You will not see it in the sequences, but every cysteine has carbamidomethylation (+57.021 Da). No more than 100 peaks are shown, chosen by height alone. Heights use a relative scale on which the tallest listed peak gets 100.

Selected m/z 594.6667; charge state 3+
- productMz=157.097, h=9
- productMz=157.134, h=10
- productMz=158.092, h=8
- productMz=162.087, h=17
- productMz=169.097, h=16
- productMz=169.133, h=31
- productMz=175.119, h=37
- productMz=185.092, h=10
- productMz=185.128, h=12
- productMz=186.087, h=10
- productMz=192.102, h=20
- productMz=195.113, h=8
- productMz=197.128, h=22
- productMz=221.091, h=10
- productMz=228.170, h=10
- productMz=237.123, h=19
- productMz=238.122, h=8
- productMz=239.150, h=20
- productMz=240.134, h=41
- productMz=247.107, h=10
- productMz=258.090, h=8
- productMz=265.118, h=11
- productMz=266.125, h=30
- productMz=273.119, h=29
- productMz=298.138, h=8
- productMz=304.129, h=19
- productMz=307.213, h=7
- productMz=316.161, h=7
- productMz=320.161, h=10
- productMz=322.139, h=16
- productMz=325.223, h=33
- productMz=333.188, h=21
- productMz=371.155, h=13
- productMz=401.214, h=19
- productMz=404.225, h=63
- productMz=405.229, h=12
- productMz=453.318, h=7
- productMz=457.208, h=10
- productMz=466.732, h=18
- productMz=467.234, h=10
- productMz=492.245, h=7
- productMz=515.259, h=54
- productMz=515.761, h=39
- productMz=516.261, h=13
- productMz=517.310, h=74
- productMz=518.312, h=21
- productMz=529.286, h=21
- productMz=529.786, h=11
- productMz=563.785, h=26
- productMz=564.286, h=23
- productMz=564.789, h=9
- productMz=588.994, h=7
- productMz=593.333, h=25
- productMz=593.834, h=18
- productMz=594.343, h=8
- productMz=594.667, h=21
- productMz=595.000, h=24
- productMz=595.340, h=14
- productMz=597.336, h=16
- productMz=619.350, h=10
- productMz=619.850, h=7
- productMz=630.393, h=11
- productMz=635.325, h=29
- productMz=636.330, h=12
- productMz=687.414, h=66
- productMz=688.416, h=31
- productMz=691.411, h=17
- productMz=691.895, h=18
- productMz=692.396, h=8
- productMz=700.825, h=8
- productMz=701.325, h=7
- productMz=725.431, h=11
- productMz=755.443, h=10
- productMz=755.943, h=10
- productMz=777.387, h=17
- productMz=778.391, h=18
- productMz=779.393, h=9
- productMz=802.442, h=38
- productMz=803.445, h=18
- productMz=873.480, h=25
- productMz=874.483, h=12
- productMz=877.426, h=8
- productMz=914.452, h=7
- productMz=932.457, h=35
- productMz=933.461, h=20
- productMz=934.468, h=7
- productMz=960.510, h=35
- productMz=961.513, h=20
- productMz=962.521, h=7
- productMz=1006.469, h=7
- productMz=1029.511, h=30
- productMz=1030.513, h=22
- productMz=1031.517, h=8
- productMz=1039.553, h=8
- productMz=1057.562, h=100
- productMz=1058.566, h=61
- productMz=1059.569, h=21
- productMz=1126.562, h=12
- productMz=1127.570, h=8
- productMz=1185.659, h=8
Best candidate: SGQKPVKPSADGLLASAR
How sure: very strong
PTMs: none
Theoretical neutral mass: 1780.9795 Da
Matched intensity: 55%
Backbone bonds with an ion: 13 of 17
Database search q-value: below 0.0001
From protein: Proteophosphoglycan (SPO0140, Q5LWU5)
Organism: Ruegeria pomeroyi
Neutral mass: 1780.978 Da
Order not fixed by the main ion series: S1-Q3, P5-V6, S16-A17
Marked peaks:
157.10 int. PS-CO
157.13 int. LA-CO
158.09 y1-NH3
169.13 int. PV-CO
175.12 y1
185.09 int. PS
185.13 int. LA
186.09 int. GQ
197.13 int. PV
228.17 int. VK
273.12 b3
316.16 y3-NH3
325.22 int. KPV
333.19 y3
371.16 int. PSAD
401.21 b4
404.23 y4
405.23 y4 iso1
453.32 int. KPVK
517.31 y5
518.31 y5 iso1
529.29 y11 2+
529.79 y11 2+ iso1
588.99 precursor-NH3 3+
594.67 precursor 3+
595.00 precursor 3+ iso1
595.34 precursor 3+ iso2
597.34 b6
630.39 y6
687.41 y7
688.42 y7 iso1
725.43 b7
755.44 y15 2+
755.94 y15 2+ iso1
802.44 y8
803.45 y8 iso1
873.48 y9
874.48 y9 iso1
960.51 y10
961.51 y10 iso1
962.52 y10 iso2
1039.55 y11-H2O
1057.56 y11
1058.57 y11 iso1
1059.57 y11 iso2
1185.66 y12

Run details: Species in the dataset: Alteromonas macleodii and Ruegeria pomeroyi DSS-3. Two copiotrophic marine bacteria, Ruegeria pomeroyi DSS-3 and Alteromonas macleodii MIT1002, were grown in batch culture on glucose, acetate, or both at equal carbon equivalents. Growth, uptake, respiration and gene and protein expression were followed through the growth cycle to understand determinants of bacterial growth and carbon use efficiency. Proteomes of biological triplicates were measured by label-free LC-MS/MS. Protease: trypsin. Measurements were performed with Orbitrap Fusion as the instrument.